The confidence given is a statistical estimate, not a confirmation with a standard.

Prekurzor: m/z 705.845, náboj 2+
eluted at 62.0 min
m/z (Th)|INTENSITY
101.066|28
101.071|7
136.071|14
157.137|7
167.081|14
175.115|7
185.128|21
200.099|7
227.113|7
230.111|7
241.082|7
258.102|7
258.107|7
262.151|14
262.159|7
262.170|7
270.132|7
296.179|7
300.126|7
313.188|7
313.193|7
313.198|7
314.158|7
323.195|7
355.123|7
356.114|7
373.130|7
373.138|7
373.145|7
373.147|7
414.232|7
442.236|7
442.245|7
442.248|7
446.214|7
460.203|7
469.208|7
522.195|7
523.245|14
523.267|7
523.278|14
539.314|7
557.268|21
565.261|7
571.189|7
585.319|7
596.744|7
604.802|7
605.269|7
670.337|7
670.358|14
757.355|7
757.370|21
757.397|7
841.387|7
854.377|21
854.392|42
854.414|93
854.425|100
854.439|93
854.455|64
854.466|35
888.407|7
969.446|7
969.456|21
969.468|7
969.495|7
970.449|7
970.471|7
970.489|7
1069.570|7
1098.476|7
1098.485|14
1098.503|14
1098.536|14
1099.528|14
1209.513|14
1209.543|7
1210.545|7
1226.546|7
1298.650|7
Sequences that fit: {"LAQEDPSFNFSR": "confident, 99%"}
Modified residues: none
Chemical formula: C62H91N17O21
Matched intensity: 23%
Bond coverage: 8 of 11
From protein: Elongation factor G, chloroplastic (CHLRE_02g076250v5, A0A2K3E076)
Taxon: Chlamydomonas reinhardtii
Precursor neutral mass: 1409.675 Da
Marked peaks:
- Imm-Q, 101.071
- b2, 185.128
- y2, 262.151
- b3, 313.188
- int. QED-H2O, 355.123
- int. QED, 373.138
- b4, 442.236
- y4, 523.267
- y10-NH3 2+, 605.269
- y5, 670.337
- y6, 757.370
- y7, 854.414
- b8, 888.407
- y8, 969.446
- y9, 1098.485
- y10-NH3, 1209.513
- y10, 1226.546

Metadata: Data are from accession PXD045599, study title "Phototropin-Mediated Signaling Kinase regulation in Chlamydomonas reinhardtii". The biological source of the sample is Chlamydomonas reinhardtii. Cleavage enzyme: trypsin. Measurements were performed with TripleTOF 5600 as the instrument.